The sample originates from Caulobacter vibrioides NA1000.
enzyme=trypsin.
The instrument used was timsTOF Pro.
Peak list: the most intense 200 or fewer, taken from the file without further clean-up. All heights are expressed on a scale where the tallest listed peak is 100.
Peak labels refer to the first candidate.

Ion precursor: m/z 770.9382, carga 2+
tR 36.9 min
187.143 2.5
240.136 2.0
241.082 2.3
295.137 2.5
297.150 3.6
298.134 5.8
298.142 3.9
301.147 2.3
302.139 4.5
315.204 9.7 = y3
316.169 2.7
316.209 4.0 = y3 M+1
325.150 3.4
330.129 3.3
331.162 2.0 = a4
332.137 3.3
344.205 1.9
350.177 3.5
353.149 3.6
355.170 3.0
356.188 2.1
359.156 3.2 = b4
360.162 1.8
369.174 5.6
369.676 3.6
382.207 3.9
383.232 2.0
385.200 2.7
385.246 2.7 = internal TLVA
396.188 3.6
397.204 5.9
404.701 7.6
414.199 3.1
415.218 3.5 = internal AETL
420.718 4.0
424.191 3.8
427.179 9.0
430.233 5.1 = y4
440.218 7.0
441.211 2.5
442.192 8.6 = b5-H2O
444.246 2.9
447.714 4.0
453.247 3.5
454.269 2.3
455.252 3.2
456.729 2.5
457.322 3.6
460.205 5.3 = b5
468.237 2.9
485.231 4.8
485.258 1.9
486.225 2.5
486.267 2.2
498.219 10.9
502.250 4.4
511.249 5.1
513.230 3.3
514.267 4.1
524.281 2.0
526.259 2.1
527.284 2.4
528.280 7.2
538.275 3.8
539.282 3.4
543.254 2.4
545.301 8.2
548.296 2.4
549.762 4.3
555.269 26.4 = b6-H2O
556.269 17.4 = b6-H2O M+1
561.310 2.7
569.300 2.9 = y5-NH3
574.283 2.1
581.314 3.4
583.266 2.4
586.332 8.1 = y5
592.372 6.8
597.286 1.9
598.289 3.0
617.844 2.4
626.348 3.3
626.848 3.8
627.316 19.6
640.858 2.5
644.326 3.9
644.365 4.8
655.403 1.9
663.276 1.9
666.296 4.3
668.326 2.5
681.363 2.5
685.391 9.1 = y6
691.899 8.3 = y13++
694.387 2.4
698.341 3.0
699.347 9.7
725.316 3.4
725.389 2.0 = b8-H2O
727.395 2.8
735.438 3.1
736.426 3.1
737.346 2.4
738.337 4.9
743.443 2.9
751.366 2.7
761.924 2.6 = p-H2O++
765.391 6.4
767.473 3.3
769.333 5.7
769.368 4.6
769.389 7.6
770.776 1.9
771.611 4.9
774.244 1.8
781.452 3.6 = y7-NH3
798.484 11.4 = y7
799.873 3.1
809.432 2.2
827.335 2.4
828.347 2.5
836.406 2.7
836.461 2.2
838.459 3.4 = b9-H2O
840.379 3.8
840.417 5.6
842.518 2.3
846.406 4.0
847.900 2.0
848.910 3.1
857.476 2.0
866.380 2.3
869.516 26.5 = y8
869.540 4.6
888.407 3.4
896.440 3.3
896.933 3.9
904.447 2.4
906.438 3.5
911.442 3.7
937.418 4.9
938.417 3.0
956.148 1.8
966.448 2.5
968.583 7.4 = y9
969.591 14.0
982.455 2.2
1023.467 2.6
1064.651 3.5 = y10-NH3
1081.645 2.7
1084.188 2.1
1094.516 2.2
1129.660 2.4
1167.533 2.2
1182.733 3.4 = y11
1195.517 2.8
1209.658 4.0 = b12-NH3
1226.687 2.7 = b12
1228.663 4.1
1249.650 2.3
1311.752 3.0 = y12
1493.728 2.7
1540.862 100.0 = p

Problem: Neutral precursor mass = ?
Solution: The neutral mass is 1539.862 Da, from (m/z − 1.00728) × 2.

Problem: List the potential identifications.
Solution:
1. ASAETLVALVRDPAK | secure

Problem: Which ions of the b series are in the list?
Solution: b4, b5 and b12.